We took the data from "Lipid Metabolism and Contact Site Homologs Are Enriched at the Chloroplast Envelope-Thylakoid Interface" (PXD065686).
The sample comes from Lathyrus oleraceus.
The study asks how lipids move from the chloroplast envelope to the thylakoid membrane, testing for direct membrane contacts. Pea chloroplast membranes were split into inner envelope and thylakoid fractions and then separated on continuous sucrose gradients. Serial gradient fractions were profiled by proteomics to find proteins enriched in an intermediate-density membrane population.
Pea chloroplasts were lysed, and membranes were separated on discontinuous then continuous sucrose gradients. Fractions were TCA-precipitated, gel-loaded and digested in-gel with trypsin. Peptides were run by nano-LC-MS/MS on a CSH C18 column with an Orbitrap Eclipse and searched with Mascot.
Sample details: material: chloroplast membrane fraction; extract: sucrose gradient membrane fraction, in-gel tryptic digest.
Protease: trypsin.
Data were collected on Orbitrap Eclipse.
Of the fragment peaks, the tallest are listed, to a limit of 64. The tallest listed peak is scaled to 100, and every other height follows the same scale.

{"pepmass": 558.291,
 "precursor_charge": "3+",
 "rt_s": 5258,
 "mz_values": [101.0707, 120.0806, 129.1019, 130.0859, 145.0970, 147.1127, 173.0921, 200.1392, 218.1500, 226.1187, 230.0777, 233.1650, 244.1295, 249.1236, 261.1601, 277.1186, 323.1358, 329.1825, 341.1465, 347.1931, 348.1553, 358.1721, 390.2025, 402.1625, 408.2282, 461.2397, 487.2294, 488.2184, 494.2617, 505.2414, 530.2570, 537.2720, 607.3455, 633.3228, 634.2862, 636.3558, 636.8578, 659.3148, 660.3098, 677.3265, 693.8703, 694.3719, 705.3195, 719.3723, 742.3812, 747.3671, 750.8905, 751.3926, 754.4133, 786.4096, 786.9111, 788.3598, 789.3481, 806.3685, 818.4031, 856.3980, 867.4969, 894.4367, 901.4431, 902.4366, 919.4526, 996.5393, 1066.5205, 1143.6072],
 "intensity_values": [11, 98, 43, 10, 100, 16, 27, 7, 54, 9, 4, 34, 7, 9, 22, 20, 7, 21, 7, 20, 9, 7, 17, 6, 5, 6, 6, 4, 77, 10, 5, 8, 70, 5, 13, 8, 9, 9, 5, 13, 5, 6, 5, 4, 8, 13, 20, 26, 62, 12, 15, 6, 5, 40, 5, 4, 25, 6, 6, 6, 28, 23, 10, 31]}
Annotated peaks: 147.1127 is y1 +K; 218.1500 is y2 +A; 347.1931 is y3 +E; 494.2617 is y4 +F; 607.3455 is y5 +L; 754.4133 is y6 +F; 867.4969 is y7 +L; 996.5393 is y8 +E; 1143.6072 is y9 +F; 636.3558 is y10^2 +K; 693.8703 is y11^2 +D; 750.8905 is y12^2 +N; 786.4096 is y13^2 +A; 173.0921 is b2 +TA; 402.1625 is b4 +ND; 530.2570 is b5 +K; 677.3265 is b6 +F; 806.3685 is b7 +E; 919.4526 is b8 +L; 1066.5205 is b9 +F; 129.1019 is y1-H2O; 130.0859 is y1-NH3; 200.1392 is y2-H2O; 329.1825 is y3-H2O; 742.3812 is y12-NH3^2; 659.3148 is b6-H2O; 788.3598 is b7-H2O; 789.3481 is b7-NH3; 901.4431 is b8-H2O; 145.0970 is a2; 230.0777 is int ND; 233.1650 is int LF-CO; 244.1295 is int DK; 249.1236 is int FE-CO; 261.1601 is int LF; 277.1186 is int FE; 348.1553 is int FEA; 358.1721 is int NDK; 390.2025 is int FEL; 408.2282 is int FLF; 461.2397 is int LFEA; 505.2414 is int NDKF; 537.2720 is int FELF; 120.0806 is Imm-F; 636.8578 is y10^2 iso1; 694.3719 is y11^2 iso1; 751.3926 is y12^2 iso1; 786.9111 is y13^2 iso1
Peptide: TANDKFELFLFEAK
Certainty: 99%
Runners-up: none found
Formula: C79H117N17O23
Source protein: Uncharacterized protein (KIW84_074711, A0A9D4VRY9)
Species: Pisum sativum
Observed mass: 1671.851 Da
Order taken from the database: none